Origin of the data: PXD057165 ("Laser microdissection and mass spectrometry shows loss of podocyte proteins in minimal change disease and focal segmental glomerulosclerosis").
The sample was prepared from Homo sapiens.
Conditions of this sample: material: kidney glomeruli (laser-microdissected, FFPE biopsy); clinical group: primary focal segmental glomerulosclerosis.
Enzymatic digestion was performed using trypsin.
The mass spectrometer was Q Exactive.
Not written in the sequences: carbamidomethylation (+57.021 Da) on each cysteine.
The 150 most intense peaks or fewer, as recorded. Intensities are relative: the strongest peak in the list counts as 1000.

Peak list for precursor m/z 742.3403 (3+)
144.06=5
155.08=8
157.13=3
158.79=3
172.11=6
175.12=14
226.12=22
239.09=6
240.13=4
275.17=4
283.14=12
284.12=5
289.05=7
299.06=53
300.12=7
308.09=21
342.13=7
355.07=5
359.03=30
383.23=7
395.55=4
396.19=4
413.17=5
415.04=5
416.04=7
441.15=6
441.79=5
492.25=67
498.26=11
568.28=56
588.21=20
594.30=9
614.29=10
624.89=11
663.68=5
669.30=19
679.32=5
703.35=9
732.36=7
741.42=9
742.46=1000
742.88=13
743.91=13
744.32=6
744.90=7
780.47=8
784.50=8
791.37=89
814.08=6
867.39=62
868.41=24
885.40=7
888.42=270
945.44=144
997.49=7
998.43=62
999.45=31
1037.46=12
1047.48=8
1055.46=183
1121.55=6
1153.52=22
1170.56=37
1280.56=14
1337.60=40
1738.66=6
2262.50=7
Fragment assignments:
- internal GP, 155.08
- y1, 175.12
- internal PQ, 226.12
- internal GPQ, 283.14
- internal GP[Oxidation]P[Oxidation], 284.12
- internal P[Oxidation]GE, 300.12
- y7 2+, 396.19
- internal P[Oxidation]GEP[Oxidation], 413.17
- y4, 492.25
- b6, 568.28
- y12 2+, 614.29
- b14 2+, 669.30
- y14 2+, 744.32
- y7, 791.37
- b9, 867.39
- y8, 888.42
- y9, 945.44
- b10, 998.43
- b11-H2O, 1037.46
- b11, 1055.46
- y11-NH3, 1153.52
- y11, 1170.56
- b13, 1280.56
- b14, 1337.60
Ranking:
* RGP[Oxidation]P[Oxidation]GAP[Oxidation]GEMGPQGPP[Oxidation]GEP[Oxidation]GFR (prob. 35%)